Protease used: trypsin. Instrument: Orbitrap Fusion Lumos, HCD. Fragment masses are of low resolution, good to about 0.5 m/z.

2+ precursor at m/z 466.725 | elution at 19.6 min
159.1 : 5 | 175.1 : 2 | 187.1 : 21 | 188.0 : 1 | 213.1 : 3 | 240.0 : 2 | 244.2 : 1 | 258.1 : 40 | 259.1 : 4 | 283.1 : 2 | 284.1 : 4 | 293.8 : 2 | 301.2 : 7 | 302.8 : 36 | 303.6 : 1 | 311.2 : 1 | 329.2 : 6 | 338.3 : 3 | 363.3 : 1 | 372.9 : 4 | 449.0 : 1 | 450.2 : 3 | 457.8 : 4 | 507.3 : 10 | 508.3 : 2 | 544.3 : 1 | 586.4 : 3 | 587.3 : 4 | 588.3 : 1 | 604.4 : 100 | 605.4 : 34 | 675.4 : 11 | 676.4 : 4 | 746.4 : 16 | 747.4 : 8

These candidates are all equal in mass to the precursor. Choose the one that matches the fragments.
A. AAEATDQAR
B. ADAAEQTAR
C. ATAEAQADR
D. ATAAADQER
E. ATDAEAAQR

Option B: ADAAEQTAR.

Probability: 0.99
Annotation: {"159.1": "a2", "175.1": "y1", "187.1": "b2", "258.1": "b3", "301.2": "a4", "302.8": "y5(2+)", "311.2": "b4-H2O", "338.3": "y6(2+)", "457.8": "parent-H2O(2+)", "587.3": "y5-NH3", "588.3": "y5-NH3 isotope", "604.4": "y5", "605.4": "y5 isotope", "675.4": "y6", "676.4": "y6 isotope", "746.4": "y7", "747.4": "y7 isotope"}